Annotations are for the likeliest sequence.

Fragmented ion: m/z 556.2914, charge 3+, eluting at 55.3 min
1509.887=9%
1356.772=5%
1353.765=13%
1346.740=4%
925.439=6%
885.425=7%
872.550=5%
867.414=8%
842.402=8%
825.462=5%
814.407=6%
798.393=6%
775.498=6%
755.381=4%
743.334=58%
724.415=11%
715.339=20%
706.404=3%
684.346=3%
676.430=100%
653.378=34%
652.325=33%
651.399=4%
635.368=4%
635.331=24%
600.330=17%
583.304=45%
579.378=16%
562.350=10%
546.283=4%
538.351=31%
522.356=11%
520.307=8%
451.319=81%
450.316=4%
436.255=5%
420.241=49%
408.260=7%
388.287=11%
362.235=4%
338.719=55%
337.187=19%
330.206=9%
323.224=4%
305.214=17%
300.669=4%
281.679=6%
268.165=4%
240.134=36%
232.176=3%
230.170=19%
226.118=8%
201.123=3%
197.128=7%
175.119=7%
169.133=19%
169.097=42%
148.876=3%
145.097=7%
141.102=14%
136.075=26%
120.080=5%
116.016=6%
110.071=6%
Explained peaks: [(451.319, "y(1)"), (522.356, "y(2)"), (651.399, "y(3)"), (362.235, "b(1)"), (520.307, "b(3)"), (635.331, "b(4)"), (798.393, "b(5)"), (885.425, "b(6)"), (867.414, "b(6)-H2O"), (136.075, "imm Y"), (305.214, "whole tag")]
Call: (tmtpro)-GSADYSMEAK(tmtpro)
Estimated probability: 99%
Other contenders: none close
PTMs: a TMTpro tag on the N-terminus and a TMTpro tag on K10 | Elemental formula: C59[13C]14H117N13[15N]4O24S | Theoretical neutral mass: 1665.8529 Da | Cleavages seen: 8 of 9 | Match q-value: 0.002 | Source protein: Transducin-like enhancer protein 3 (Tle3, Q08122) | Location: 216-225 | Order not fixed by the main ion series: S2-A3

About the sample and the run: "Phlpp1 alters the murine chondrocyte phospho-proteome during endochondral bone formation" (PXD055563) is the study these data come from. The origin of the sample is Mus musculus. Recorded for this sample: material: chondrocytes; extract: total protein (unenriched); fraction: 10. Proteins were cut into peptides with trypsin. These spectra were measured on Orbitrap Fusion Lumos.